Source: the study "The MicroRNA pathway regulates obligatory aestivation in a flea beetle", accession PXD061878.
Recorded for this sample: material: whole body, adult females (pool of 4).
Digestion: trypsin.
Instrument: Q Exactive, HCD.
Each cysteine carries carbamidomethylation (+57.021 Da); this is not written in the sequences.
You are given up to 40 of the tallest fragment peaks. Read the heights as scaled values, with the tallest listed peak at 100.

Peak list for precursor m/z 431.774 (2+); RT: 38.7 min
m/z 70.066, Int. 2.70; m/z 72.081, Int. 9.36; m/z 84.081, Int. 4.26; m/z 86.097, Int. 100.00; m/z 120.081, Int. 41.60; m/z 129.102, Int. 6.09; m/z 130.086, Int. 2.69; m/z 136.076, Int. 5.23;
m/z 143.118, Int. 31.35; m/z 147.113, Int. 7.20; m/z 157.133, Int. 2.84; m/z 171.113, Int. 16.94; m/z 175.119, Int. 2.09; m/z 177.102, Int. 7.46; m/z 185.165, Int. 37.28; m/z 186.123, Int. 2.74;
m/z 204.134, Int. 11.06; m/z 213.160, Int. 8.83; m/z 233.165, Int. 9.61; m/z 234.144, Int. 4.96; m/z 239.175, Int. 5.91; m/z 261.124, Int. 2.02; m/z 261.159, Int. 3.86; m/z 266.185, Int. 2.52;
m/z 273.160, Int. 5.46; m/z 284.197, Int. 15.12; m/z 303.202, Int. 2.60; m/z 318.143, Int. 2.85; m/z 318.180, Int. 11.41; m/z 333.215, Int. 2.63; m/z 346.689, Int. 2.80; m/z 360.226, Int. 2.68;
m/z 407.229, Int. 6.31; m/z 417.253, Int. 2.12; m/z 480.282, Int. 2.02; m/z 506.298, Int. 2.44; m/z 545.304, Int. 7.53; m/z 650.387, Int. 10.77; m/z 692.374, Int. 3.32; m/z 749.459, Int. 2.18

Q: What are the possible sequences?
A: IVGLFVSK
ID confidence: 99%

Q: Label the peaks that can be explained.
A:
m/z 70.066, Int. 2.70 ?; m/z 72.081, Int. 9.36 Imm-V; m/z 84.081, Int. 4.26 Imm-K-17; m/z 86.097, Int. 100.00 Imm-L/I; m/z 120.081, Int. 41.60 Imm-F; m/z 129.102, Int. 6.09 y1-18; m/z 130.086, Int. 2.69 y1-17; m/z 136.076, Int. 5.23 ?;
m/z 143.118, Int. 31.35 internal GL-28; m/z 147.113, Int. 7.20 y1; m/z 157.133, Int. 2.84 ?; m/z 171.113, Int. 16.94 internal GL; m/z 175.119, Int. 2.09 ?; m/z 177.102, Int. 7.46 ?; m/z 185.165, Int. 37.28 a2; m/z 186.123, Int. 2.74 ?;
m/z 204.134, Int. 11.06 ?; m/z 213.160, Int. 8.83 b2; m/z 233.165, Int. 9.61 internal LF-28; m/z 234.144, Int. 4.96 y2; m/z 239.175, Int. 5.91 ?; m/z 261.124, Int. 2.02 ?; m/z 261.159, Int. 3.86 internal LF; m/z 266.185, Int. 2.52 ?;
m/z 273.160, Int. 5.46 ?; m/z 284.197, Int. 15.12 ?; m/z 303.202, Int. 2.60 ?; m/z 318.143, Int. 2.85 ?; m/z 318.180, Int. 11.41 internal GLF; m/z 333.215, Int. 2.63 y3; m/z 346.689, Int. 2.80 ?; m/z 360.226, Int. 2.68 internal LFV;
m/z 407.229, Int. 6.31 ?; m/z 417.253, Int. 2.12 internal VGLF; m/z 480.282, Int. 2.02 y4; m/z 506.298, Int. 2.44 ?; m/z 545.304, Int. 7.53 ?; m/z 650.387, Int. 10.77 y6; m/z 692.374, Int. 3.32 ?; m/z 749.459, Int. 2.18 y7

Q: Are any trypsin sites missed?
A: Missed cleavages: none.

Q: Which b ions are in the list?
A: b2.

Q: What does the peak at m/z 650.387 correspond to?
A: The identity of the m/z 650.387 peak is y6: the last 6 residues (GLFVSK), charge 1+.